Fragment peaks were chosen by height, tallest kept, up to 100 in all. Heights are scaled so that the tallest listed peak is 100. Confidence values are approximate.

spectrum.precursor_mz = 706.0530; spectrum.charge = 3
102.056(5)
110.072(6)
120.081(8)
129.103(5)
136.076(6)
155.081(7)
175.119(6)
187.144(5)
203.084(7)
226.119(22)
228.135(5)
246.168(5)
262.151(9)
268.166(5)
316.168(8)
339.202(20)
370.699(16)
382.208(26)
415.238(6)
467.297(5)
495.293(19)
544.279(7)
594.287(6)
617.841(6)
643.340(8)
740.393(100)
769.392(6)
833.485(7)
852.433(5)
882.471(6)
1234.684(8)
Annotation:
- 643.340: y6
- 740.393: y7 +P
- 370.699: y7^2
- 1234.684: y12
- 617.841: y12^2
- 203.084: b2 +MA
- 316.168: b3 +L
- 415.238: b4 +V
- 544.279: b5 +E
- 769.392: b7 +PQ
- 882.471: b8 +I
- 129.103: y1-H2O
- 155.081: int(PG)
- 226.119: int(PQ)
- 228.135: int(IN)
- 268.166: int(IPG)
- 339.202: int(PQI)
- 382.208: int(PGIN)
- 495.293: int(PGINI)
- 594.287: int(PPNVAD)
- 102.056: immonium E
Possible sequences:
1. MALVEPQIPGINIPPNVADK [90%]
Mods: none
Molecular formula: C95H158N24O28S
Theoretical neutral mass: 2115.1398 Da
Error: -1.2 ppm
Share of listed intensity explained: 83%
Bonds covered: 8 of 19
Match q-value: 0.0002
Protein: Exosome complex exonuclease RRP44 (Dis3, Q9CSH3)
Stretches of unproven order: M1-A2, P6-Q7, P9-I13, P15-K20

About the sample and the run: Source organism: Mus musculus. Sample details: strain: mHippoE-2; material: hippocampal cell line lysate; extract: RNA pulldown, streptavidin-agarose, biotin elution. Protease used: trypsin. MS used: Q Exactive HF.